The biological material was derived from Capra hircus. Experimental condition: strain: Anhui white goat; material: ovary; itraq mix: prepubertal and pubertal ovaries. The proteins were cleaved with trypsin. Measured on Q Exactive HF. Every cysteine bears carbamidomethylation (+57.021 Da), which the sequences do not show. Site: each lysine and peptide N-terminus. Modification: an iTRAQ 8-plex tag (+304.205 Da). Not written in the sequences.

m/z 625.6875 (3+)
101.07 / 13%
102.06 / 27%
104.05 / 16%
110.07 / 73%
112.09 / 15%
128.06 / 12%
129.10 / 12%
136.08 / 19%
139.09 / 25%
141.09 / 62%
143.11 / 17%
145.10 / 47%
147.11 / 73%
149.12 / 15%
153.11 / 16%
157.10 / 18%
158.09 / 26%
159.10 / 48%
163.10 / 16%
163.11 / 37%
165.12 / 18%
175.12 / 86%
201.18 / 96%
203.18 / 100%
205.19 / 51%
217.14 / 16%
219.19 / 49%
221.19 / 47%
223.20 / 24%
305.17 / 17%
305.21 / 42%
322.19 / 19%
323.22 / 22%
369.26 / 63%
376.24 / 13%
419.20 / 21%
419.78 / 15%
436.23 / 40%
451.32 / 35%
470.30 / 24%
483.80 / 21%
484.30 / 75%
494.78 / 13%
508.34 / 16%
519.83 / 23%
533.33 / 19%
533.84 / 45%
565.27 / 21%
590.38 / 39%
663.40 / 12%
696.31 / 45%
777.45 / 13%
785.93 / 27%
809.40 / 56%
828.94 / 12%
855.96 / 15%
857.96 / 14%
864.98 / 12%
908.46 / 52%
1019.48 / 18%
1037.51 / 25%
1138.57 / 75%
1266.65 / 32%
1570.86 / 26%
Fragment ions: 175.12 y1; 322.19 y2; 436.23 y3; 565.27 y4; 696.31 y5; 809.40 y6; 908.46 y7; 1037.51 y8; 1138.57 y9; 369.26 b1²⁺; 419.78 b2²⁺; 484.30 b3²⁺; 533.84 b4²⁺; 590.38 b5²⁺; 777.45 b8²⁺; 158.09 y1-NH3; 305.17 y2-NH3; 419.20 y3-NH3; 102.06 E immonium; 104.05 M immonium; 112.09 R-NH3 immonium; 305.21 intact tag
Plausible peptides:
1) KTEVLMENFR (99%)
PTMs: only the fixed ones
Theoretical neutral mass: 1874.0545 Da
Precursor error: -7.4 ppm
Share of listed intensity explained: 40%
Bonds covered: 9 of 9
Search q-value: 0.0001